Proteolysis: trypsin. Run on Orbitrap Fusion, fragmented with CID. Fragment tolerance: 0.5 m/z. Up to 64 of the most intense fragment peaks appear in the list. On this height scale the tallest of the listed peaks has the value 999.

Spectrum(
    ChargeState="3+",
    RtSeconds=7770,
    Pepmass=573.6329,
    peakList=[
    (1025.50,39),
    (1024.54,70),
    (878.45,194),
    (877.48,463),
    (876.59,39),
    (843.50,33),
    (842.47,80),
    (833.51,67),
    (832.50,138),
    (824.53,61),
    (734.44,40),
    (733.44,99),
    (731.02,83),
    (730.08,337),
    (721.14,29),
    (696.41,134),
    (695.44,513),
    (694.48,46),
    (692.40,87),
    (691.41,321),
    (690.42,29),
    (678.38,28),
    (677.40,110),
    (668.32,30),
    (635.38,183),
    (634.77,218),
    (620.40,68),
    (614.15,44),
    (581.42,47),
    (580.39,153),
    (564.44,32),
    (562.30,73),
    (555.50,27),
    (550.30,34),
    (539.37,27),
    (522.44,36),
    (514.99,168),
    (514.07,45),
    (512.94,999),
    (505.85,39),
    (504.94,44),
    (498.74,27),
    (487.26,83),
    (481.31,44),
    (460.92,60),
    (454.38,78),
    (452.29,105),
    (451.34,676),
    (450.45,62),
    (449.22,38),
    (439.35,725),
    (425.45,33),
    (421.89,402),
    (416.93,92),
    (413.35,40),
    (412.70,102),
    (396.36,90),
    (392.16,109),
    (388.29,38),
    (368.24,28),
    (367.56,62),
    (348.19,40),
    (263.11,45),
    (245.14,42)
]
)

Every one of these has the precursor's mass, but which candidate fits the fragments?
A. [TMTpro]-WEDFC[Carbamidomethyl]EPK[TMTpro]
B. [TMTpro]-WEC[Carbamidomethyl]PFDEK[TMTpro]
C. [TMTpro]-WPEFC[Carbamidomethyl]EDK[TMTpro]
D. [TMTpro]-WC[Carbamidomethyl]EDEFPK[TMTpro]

Answer: B, [TMTpro]-WEC[Carbamidomethyl]PFDEK[TMTpro]. Tally of matched b and y ions: 4 for A, 10 for B, 4 for C and 6 for D.

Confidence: secure
Peak assignments:
mz,ion
451.34,y1
580.39,y2
695.44,y3
842.47,y4
421.89,y4++
550.30,y6++
620.40,b2
877.48,b4
439.35,b4++
1024.54,b5
512.94,b5++
634.77,b7++
677.40,y3-H2O
412.70,y4-H2O++
452.29,y1 isotope
581.42,y2 isotope
696.41,y3 isotope
843.50,y4 isotope
878.45,b4 isotope
1025.50,b5 isotope